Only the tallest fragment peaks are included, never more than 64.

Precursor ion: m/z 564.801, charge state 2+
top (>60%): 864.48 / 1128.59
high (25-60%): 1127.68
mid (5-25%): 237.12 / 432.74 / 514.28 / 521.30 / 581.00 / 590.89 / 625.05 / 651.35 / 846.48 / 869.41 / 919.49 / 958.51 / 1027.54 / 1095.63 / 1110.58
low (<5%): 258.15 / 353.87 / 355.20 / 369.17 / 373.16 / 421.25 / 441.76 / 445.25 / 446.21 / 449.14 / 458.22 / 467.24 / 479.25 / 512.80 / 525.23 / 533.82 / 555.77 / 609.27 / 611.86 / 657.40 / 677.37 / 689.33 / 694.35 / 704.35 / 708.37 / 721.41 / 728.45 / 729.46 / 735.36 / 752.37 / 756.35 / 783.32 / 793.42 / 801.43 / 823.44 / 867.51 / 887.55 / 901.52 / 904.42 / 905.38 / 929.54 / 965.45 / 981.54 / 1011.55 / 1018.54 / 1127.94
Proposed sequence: TYK(hib)ENFLK (confidence 0.90)
Modifications: hydroxyisobutyrylation on K3
Molecular formula: C53H81N11O16
Explained intensity: 51%
Backbone bonds with an ion: 5 of 7
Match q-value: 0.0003
From protein: Ubiquitin carboxyl-terminal hydrolase 39 (Usp39, Q3TIX9)
Protein positions: 431-438
Protein's organism: Mus musculus
Observed mass: 1127.587 Da
Order taken from the database: N5-F6, L7-K8
Fragment matches:
a2: 237.12
y6(2+): 432.74
internal-K(hib)EN: 458.22
b3: 479.25
y7(2+): 514.28
y4: 521.30
y6-H2O: 846.48
y6: 864.48
b6: 869.41
b7-NH3: 965.45
y7: 1027.54
precursor: 1128.59

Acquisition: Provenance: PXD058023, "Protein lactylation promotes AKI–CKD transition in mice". Sample source (organism): Mus musculus. Experimental condition: material: kidney. The proteins were cleaved with trypsin. Acquisition was done on timsTOF Pro. Fragment m/z values are singly charged equivalents where a charge could be assigned, and as recorded otherwise.